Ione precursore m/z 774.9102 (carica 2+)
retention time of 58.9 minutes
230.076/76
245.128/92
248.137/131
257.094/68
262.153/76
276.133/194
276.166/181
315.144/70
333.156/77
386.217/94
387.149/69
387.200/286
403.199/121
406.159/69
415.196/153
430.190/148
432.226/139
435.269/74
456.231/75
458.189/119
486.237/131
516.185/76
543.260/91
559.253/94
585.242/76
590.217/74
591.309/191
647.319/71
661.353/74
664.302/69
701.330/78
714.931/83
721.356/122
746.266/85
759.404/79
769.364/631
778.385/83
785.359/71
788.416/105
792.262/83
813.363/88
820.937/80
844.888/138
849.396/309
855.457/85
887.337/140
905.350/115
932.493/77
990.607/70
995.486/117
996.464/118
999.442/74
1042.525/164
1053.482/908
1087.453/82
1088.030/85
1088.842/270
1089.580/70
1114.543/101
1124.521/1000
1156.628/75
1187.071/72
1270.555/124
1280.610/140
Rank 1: unidentified

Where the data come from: In terms of species, the sample is from Arabidopsis thaliana. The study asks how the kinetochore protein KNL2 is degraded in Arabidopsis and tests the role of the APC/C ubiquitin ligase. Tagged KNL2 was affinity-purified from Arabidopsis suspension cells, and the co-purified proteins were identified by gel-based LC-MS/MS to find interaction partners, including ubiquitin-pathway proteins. Recorded for this sample: extract: IgG bead affinity purification, in-gel tryptic digest. The peptides result from digestion with trypsin. The measurements were made on maXis.